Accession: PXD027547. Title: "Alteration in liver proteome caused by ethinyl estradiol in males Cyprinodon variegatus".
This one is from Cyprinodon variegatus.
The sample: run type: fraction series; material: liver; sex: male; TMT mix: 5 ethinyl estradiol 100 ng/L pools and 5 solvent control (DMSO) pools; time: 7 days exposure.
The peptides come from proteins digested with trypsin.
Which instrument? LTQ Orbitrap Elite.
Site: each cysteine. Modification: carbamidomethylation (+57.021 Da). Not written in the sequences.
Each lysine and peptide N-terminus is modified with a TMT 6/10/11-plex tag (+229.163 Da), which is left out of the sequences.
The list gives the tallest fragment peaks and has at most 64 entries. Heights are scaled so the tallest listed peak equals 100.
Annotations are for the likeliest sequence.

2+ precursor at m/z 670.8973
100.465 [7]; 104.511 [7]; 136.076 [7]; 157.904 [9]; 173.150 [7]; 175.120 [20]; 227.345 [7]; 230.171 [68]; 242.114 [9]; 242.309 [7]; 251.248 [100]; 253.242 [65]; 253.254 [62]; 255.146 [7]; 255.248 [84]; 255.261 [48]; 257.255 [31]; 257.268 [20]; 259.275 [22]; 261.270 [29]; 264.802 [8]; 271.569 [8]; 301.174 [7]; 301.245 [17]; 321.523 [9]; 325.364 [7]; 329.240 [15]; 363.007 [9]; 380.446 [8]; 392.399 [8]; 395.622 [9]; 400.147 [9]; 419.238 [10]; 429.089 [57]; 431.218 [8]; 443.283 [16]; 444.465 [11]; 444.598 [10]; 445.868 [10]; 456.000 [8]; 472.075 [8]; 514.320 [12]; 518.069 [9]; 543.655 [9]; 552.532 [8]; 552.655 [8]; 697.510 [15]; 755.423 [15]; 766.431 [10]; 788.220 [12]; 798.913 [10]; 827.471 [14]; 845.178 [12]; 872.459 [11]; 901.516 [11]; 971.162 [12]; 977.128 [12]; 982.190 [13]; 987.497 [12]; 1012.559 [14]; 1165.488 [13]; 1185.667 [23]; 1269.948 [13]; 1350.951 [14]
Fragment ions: y1 175.120 | intact tag 230.171 | a1 301.245 | b1 329.240 | b2 443.283 | b3 514.320 | b6 755.423 | y8 827.471 | y10 1012.559
Sequence: VNAPGSVAQLR (prob. 0.90)
PTMs: only the fixed ones; Mass error: +1.9 ppm; Explained intensity: 17%; Order not shown by the fragments: P4-S6, V7-L10